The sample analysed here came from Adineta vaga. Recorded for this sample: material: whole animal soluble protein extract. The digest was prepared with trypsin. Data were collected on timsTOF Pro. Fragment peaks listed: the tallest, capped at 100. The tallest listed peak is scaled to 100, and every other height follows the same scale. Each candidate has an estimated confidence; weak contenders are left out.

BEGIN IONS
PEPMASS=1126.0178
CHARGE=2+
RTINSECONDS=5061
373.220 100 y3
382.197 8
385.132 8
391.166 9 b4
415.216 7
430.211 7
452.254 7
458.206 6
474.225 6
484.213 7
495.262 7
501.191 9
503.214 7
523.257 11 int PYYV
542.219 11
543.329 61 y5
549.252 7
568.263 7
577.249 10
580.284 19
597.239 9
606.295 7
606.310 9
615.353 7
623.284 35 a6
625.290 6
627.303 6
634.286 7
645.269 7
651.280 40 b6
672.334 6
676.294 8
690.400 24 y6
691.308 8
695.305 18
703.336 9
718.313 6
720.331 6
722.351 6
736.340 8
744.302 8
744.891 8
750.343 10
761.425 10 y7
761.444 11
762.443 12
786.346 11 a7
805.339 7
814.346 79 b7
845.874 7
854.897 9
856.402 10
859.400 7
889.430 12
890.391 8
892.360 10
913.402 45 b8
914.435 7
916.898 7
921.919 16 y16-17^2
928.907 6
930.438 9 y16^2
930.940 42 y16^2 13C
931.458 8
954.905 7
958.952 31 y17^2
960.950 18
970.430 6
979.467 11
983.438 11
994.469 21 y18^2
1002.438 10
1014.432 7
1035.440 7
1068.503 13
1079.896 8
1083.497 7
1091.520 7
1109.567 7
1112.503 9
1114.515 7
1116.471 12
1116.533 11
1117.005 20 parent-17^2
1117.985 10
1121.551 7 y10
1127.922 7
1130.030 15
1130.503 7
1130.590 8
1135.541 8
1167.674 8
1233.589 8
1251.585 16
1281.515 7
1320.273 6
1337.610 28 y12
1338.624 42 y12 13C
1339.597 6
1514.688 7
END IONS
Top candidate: DFAGPYYVSEDNMAFGLPTR selected as M+1
Match confidence: medium, 80%
Lower-ranked matches: DFAGPYYVSEDDMAFGLPTR (very low, 10%)
Precursor neutral mass: 2250.021 Da (M+1 peak)